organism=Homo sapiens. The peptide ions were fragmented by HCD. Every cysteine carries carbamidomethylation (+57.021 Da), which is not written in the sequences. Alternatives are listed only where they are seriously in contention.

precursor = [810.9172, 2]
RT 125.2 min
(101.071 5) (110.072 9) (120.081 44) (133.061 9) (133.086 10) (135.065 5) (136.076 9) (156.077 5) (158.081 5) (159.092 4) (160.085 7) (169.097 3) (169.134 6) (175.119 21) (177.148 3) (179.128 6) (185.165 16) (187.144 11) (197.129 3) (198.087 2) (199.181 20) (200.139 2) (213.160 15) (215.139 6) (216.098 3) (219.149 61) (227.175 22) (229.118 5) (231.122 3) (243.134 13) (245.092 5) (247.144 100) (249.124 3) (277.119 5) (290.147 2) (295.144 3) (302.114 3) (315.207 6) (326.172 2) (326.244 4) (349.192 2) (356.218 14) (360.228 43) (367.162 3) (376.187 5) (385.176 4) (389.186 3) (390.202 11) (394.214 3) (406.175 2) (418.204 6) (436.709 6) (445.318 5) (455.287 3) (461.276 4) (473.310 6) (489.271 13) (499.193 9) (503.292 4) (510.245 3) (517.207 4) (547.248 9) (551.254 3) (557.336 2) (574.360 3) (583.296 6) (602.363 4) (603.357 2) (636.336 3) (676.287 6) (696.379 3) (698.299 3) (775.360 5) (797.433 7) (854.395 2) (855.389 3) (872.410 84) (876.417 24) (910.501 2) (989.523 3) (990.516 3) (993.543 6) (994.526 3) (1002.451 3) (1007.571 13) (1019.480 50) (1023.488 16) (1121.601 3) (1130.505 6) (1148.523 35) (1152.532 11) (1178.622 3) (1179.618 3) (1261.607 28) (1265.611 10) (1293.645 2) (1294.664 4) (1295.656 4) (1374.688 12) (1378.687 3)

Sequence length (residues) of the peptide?
13 residues long.

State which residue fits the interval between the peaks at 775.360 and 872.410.
It works out to 97.050, which fits proline (P) (residue mass 97.053).

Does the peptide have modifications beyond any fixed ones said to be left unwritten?
No.

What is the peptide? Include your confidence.
FVILEFPVEEQDR [confident]

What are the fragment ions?
ion	m/z
y1	175.119
y2	290.147
y3	418.204
y4	547.248
y5	676.287
y6	775.360
y7	872.410
y7^2+	436.709
y8	1019.480
y8^2+	510.245
y9	1148.523
y10	1261.607
y11	1374.688
b2	247.144
b3	360.228
b4	473.310
y7-18	854.395
y7-17	855.389
y8-17	1002.451
y9-18	1130.505
a2	219.149
a4	445.318
internal PV-28	169.134
internal VI-28	185.165
internal PV	197.129
internal IL-28	199.181
internal VI	213.160
internal LE-28	215.139
internal IL	227.175
internal VE	229.118
internal LE	243.134
internal EF-28	249.124
internal EF	277.119
internal PVE	326.172
internal VIL	326.244
internal ILE	356.218
internal LEF	390.202
internal VILE	455.287
internal PVEEQD	698.299
Q immonium	101.071
F immonium	120.081

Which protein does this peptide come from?
Platelet endothelial cell adhesion molecule (PECAM1, P16284), residues 188 to 200.

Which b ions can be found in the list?
b2, b3 and b4.